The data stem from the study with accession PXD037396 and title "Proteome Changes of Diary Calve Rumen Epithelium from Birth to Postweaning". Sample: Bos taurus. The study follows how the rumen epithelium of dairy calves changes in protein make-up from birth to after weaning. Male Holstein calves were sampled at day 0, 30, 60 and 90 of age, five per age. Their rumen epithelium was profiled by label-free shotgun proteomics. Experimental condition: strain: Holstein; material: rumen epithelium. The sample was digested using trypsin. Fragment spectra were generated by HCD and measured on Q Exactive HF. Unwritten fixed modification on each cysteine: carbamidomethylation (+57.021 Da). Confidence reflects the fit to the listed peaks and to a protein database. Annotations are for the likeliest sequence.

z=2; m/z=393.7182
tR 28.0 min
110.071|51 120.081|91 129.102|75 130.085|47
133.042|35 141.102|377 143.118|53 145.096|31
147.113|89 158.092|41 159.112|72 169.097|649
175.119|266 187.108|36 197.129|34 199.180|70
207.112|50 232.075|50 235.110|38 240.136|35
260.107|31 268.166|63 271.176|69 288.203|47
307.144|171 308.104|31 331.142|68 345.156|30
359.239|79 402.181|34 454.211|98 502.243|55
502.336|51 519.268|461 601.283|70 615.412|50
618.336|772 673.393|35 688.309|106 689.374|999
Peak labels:
- 175.119: y1
- 288.203: y2
- 359.239: y3
- 519.268: y4
- 618.336: y5
- 689.374: y6
- 169.097: b2
- 268.166: b3
- 158.092: y1-NH3
- 271.176: y2-NH3
- 502.243: y4-NH3
- 141.102: a2
- 232.075: int CA
- 260.107: int VC
- 331.142: int AVC
- 345.156: int CAL
- 402.181: int AVCA
- 133.042: imm C(cam)
Candidate peptides: {"PAVCALR": "high"}
Precursor mass error: +0.1 ppm
Intensity explained: 75%
Bond coverage: 6 of 6
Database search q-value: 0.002
Protein match: Junction plakoglobin (JUP, Q8SPJ1)
Location: 454-460
Protein's organism: Bos taurus
Observed mass: 785.422 Da
Termini: one end was not made by the enzyme